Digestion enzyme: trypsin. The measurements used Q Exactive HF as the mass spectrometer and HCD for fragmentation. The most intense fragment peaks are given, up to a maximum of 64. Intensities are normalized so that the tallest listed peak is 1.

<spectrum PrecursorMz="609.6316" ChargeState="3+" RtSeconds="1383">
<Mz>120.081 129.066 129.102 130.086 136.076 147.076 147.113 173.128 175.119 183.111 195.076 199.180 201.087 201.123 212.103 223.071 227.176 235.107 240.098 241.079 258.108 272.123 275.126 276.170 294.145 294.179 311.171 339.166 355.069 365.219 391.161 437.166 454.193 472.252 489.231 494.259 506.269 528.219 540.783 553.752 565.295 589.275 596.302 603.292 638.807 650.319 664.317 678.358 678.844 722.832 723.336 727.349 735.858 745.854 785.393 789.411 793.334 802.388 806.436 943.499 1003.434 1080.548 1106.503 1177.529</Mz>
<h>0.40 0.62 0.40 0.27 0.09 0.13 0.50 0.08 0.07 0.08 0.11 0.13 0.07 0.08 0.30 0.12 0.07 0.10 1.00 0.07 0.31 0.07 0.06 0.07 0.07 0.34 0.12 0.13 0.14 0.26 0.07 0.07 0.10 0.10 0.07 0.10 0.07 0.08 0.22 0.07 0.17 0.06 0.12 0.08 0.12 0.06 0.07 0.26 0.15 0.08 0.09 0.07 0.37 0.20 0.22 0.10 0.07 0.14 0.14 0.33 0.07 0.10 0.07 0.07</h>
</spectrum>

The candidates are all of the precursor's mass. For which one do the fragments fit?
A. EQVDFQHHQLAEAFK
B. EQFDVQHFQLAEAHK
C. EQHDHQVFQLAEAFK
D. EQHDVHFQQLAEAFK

Which one? A, EQVDFQHHQLAEAFK. b and y ions matched to peaks: 14 for A, 7 for B, 9 for C and 9 for D.

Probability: 0.99
Peak annotations: 240.098 (b2-18) | 147.113 (y1) | 120.081 (immonium F) | 129.102 (y1-18) | 735.858 (y12^2+) | 294.179 (y2) | 943.499 (y8) | 258.108 (b2) | 130.086 (y1-17) | 365.219 (y3) | 785.393 (y13^2+) | 540.783 (y9^2+) | 565.295 (y5) | 806.436 (y7) | 339.166 (b3-18) | 596.302 (y10-17^2+) | 494.259 (y4) | 472.252 (y8^2+) | 454.193 (b4-18) | 1080.548 (y9) | 789.411 (y7-17) | 723.336 (b12-17^2+) | 722.832 (b12-18^2+) | 183.111 (y3^2+) | 528.219 (internal DFQH) | 727.349 (y12-17^2+) | 276.170 (y2-18) | 391.161 (internal DFQ) | 272.123 (internal AEA) | 1003.434 (b8-18) | 201.087 (internal AE) | 241.079 (b2-17) | 275.126 (internal HH)